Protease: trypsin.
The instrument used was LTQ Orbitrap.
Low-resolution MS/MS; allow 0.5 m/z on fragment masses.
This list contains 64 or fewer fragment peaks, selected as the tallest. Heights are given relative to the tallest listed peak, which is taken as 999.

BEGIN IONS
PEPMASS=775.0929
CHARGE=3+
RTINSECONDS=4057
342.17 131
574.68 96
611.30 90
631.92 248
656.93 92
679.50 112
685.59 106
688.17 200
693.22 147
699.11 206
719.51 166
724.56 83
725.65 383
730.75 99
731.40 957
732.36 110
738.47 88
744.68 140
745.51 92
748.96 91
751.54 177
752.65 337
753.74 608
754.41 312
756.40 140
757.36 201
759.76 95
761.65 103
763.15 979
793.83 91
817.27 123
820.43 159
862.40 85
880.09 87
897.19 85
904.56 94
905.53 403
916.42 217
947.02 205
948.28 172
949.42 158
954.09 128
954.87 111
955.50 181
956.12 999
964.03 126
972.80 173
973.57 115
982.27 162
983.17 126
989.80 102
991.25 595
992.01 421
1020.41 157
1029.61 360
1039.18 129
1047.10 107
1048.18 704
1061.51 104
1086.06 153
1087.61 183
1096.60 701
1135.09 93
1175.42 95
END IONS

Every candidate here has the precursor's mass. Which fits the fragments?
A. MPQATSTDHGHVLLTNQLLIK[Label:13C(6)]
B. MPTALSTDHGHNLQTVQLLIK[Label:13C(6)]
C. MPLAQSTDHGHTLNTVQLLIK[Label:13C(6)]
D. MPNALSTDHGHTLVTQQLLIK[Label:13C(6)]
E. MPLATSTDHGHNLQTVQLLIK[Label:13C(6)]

E, i.e. MPLATSTDHGHNLQTVQLLIK[Label:13C(6)]. Matched b and y ions per candidate: 11 for A, 22 for B, 14 for C, 13 for D and 25 for E.

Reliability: 0.99
Interpreted peaks: {"342.17": "b(3)+", "574.68": "b(11)++", "631.92": "b(12)++", "656.93": "y(11)++", "679.50": "b(13)-H2O++", "685.59": "y(12)++", "719.51": "y(6)+", "731.40": "y(20)+++", "752.65": "b(14)++", "753.74": "y(13)++", "817.27": "b(8)+", "820.43": "y(7)+", "905.53": "y(16)++", "916.42": "b(17)++", "956.12": "y(17)++", "991.25": "y(18)++", "1029.61": "b(19)++", "1048.18": "y(19)++", "1061.51": "y(9)+", "1086.06": "b(20)++", "1096.60": "y(20)++"}